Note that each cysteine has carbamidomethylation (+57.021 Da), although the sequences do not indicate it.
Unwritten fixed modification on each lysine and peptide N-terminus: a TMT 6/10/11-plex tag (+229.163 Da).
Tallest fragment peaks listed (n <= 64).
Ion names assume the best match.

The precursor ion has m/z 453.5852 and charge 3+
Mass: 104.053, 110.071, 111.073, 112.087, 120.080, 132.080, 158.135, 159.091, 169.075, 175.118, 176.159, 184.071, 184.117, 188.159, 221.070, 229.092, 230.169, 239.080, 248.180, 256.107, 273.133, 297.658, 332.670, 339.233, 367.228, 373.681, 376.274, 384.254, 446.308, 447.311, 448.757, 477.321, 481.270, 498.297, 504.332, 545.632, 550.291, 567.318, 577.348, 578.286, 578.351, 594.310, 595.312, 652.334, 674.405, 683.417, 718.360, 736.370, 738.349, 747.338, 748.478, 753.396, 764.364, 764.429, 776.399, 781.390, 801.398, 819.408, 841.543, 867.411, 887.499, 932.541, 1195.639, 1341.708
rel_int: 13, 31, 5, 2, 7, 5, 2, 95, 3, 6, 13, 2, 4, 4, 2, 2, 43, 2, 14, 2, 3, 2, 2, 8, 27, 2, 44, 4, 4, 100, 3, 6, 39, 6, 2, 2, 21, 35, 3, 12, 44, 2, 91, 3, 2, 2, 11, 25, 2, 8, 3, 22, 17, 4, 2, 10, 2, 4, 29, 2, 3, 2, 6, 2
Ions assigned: 104.053 -> imm. M, 110.071 -> imm. H, 111.073 -> imm. H isotope, 159.091 -> imm. W, 184.117 -> b1++, 229.092 -> internal-NN, 230.169 -> tag ion, 339.233 -> a1, 367.228 -> b1, 376.274 -> y1, 447.311 -> y2, 481.270 -> b2, 567.318 -> a3, 578.286 -> b3-NH3, 578.351 -> y3, 595.312 -> b3, 753.396 -> a4, 764.364 -> b4-NH3, 764.429 -> y4, 781.390 -> b4
Ranking:
1) HNNWMAK, very strong, 98%
Mods: only the fixed ones | Molecular formula: C55[13C]8H97N15[15N]2O14S | Theoretical neutral mass: 1357.7331 Da | Precursor error: +0.5 ppm | Matched intensity: 73% | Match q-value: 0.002 | Neutral mass: 1357.734 Da | Order not fixed by the main ion series: none

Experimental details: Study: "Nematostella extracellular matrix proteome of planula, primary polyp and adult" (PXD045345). organism=Nematostella vectensis. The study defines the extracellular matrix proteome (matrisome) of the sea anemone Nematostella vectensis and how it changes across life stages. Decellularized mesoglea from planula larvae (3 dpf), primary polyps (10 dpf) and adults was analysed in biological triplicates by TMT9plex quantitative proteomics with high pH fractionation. Recorded for this sample: material: decellularized mesoglea (extracellular matrix). Protease for the digest: trypsin. Instrument: Q Exactive.